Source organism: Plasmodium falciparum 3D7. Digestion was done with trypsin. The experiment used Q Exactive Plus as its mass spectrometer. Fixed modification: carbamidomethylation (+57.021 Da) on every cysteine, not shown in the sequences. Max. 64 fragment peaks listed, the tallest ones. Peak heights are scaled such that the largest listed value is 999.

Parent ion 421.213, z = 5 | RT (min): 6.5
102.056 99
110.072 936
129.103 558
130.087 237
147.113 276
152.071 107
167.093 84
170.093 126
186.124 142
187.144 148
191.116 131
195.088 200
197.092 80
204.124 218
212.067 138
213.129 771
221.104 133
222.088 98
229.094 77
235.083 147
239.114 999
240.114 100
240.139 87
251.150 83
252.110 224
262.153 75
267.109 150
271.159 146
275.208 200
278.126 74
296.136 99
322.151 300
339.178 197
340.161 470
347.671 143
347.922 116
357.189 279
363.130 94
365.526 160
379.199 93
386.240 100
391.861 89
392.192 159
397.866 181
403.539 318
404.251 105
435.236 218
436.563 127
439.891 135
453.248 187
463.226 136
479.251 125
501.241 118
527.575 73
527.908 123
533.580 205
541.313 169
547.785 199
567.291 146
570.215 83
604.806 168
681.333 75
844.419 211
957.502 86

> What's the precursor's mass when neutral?
In daltons, 2101.029, from (m/z − 1.00728) × 5.

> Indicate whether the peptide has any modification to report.
No, nothing to report.

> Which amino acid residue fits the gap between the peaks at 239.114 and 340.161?
The gap equals 101.047 and corresponds to threonine (T), which has a residue mass of 101.048.

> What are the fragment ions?
| m/z | ion |
|---|---|
| 147.113 | y1 +K |
| 275.208 | y2 +K |
| 404.251 | y3 +E |
| 541.313 | y4 +H |
| 271.159 | y4^2 |
| 379.199 | y6^2 +SE |
| 844.419 | y7 +S |
| 957.502 | y8 +L |
| 479.251 | y8^2 |
| 547.785 | y9^2 +H |
| 365.526 | y9^3 |
| 604.806 | y10^2 +N |
| 403.539 | y10^3 |
| 436.563 | y11^3 +V |
| 239.114 | b2 +TH |
| 340.161 | b3 +T |
| 453.248 | b4 +I |
| 567.291 | b5 +N |
| 681.333 | b6 +N |
| 129.103 | y1-H2O |
| 130.087 | y1-NH3 |
| 386.240 | y3-H2O |
| 262.153 | y4-H2O^2 |
| 221.104 | b2-H2O |
| 322.151 | b3-H2O |
| 435.236 | b4-H2O |
| 229.094 | int NN |
| 251.150 | int HL |
| 252.110 | int NH |
| 267.109 | int EH |
| 102.056 | imm(E) |
| 110.072 | imm(H) |

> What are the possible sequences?
  THTINNNVNHLSSEHEKK (99%)

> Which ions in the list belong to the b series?
b2, b3, b4, b5 and b6.

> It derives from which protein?
Uncharacterized protein (PF3D7_1404200, Q8IM52), residues 43 to 60.

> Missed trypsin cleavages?
Missed cleavages: 1; C-terminal to K17.

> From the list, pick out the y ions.
y1, y2, y3, y4, y6, y7, y8, y9, y10 and y11.